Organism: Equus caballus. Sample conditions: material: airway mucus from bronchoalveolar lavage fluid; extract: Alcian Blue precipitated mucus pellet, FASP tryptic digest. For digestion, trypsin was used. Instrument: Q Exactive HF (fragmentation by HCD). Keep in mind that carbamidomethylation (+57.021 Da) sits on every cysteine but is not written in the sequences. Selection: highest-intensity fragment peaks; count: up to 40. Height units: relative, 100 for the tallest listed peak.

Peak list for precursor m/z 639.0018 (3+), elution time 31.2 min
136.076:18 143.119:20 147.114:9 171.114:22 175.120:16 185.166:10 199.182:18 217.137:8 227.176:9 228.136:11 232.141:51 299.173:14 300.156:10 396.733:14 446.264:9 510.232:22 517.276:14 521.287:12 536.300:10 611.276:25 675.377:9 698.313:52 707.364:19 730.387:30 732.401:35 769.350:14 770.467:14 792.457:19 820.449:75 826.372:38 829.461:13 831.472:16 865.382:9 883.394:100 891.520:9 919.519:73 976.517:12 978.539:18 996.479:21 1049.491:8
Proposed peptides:
- VWIHGGGLVLGGASTYDGR: 99%
Modifications: none | Formula: C86H131N25O25 | Mass error: +4.6 ppm | Matched intensity: 70% | Backbone bonds with an ion: 12 of 18 | Organism: Equus caballus | Observed mass: 1913.984 Da | Specificity: one end was not made by the enzyme | Order not shown by the fragments: V1-H4, Y16-D17
Labelled peaks:
y9 883.394
b8 820.449
b9 919.519
y6 698.313
y2 232.141
y8 826.372
y5 611.276
internal GL 171.114
y4 510.232
y10 996.479
internal GL-CO 143.119
b7 707.364
a8 792.457
immonium Y 136.076
y1 175.120
y7 769.350
internal LGGA 299.173
internal GGL 228.136
b4 536.300
a9 891.520
y9-H2O 865.382